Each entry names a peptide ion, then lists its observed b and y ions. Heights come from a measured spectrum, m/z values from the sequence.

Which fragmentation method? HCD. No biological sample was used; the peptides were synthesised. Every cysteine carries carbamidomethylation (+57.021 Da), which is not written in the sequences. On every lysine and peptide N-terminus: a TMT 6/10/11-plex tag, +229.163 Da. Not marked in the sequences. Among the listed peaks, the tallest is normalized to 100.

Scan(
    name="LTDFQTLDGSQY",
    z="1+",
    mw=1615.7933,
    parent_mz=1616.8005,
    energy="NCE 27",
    mz=np.array([1163.615, 1435.727, 834.456, 559.329, 1307.668, 1048.588, 935.504, 1220.636, 706.397, 343.254, 444.302, 1058.479]),
    intensity=np.array([100, 34, 30, 29, 26, 25, 24, 17, 11, 5, 3, 2]),
    ann=["b8", "b11", "b5", "b3", "b10", "b7", "b6", "b9", "b4", "b1", "b2", "y9"]
)

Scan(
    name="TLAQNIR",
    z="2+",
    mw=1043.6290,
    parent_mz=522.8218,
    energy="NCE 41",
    mz=np.array([175.119, 515.339, 643.398, 757.441, 444.302, 331.218, 714.426, 601.342, 288.203, 530.305, 402.246]),
    intensity=np.array([100, 66, 55, 53, 46, 28, 25, 18, 13, 8, 6]),
    ann=["y1", "b3", "b4", "b5", "b2", "b1", "y6", "y5", "y2", "y4", "y3"]
)

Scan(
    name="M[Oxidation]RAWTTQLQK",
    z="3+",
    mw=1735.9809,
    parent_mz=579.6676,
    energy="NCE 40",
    mz=np.array([504.334, 376.276, 617.418, 680.899, 745.477, 846.525, 947.572, 1204.689, 1133.652, 252.671, 267.157, 560.792, 790.423]),
    intensity=np.array([100, 86, 74, 37, 28, 28, 12, 9, 7, 5, 5, 5, 5]),
    ann=["y2", "y1", "y3", "y9^2+", "y4", "y5", "y6", "y8", "y7", "y2^2+", "b2^2+", "b7^2+", "b4"]
)

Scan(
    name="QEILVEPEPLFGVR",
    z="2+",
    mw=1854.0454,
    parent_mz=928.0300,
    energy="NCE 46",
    mz=np.array([487.271, 358.229, 600.355, 713.440, 688.414, 175.119, 914.509, 812.508, 941.551, 331.209, 478.277, 274.187, 1043.552, 1142.620, 1255.704, 591.361, 1167.646, 1368.789]),
    intensity=np.array([100, 55, 53, 41, 40, 34, 20, 14, 11, 7, 7, 3, 2, 2, 2, 1, 1, 1]),
    ann=["b2", "b1", "b3", "b4", "y6", "y1", "y8", "b5", "b6", "y3", "y4", "y2", "y9", "y10", "y11", "y5", "b8", "y12"]
)